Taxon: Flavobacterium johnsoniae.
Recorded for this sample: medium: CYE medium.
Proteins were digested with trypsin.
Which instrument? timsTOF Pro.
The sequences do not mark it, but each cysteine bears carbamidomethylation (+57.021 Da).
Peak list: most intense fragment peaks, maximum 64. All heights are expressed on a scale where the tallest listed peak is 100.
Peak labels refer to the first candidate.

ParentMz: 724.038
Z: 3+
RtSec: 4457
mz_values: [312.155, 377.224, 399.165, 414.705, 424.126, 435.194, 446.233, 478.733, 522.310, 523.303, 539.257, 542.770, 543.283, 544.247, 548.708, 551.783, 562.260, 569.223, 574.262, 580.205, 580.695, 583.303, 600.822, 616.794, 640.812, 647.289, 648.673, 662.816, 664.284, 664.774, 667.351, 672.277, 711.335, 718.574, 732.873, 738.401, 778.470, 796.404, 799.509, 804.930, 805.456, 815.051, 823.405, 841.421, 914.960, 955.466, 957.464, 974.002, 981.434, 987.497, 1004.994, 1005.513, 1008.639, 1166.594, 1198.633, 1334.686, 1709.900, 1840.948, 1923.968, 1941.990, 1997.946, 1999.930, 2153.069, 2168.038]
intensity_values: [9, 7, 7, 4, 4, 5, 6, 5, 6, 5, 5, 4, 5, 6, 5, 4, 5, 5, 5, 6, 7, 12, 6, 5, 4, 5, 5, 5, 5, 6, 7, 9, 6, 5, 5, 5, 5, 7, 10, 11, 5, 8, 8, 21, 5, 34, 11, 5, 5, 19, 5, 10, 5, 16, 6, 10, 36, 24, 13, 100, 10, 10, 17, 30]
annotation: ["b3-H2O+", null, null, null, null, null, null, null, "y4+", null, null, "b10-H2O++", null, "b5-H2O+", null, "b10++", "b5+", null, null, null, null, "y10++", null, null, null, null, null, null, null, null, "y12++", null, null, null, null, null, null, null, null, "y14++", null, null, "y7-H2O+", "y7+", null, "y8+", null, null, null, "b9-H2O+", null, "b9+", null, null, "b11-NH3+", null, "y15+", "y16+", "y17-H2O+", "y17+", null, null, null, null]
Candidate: EVTMTFKPAPINN(+0.98)GFTFVR [95%]
Monoisotopic mass: 2169.0929 Da
Taxon: Flavobacterium johnsoniae
Observed mass: 2169.092 Da
Order taken from the database: E1-V2, F6-K7, P8-A9, N13-F15, T16-R19